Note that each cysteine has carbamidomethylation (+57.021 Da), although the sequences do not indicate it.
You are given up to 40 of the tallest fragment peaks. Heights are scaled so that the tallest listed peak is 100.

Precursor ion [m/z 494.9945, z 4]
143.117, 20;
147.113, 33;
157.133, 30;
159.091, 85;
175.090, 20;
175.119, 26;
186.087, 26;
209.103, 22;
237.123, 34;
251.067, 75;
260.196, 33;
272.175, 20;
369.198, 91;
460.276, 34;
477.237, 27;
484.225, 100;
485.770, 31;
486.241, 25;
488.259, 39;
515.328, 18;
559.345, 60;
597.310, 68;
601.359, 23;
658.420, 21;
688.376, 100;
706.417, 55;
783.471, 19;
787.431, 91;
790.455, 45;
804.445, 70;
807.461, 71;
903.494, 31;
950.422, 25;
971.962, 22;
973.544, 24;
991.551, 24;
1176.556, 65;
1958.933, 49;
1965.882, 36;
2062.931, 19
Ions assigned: W immonium at 159.09, y1 at 175.12, y3 at 369.20, y4 at 484.23, y5 at 597.31, b8-NH3 at 950.42, b10-H2O at 1176.56
What it could be:
  QKLHTDDELNWLDHGR (prob. 0.90)
Monoisotopic mass: 1975.9500 Da; Precursor mass error: -0.6 ppm; Matched intensity: 27%; Bond coverage: 4 of 15; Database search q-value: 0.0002; Protein: Talin-1 (TLN1, Q9Y490); Observed mass: 1975.949 Da; Order not shown by the fragments: Q1-W11, H14-G15

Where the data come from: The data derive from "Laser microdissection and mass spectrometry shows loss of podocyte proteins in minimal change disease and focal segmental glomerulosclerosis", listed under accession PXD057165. Organism(s): Homo sapiens. Experimental condition: material: kidney glomeruli (laser-microdissected, FFPE biopsy); clinical group: membranous nephropathy. Cleaved with trypsin. The instrument used was Q Exactive.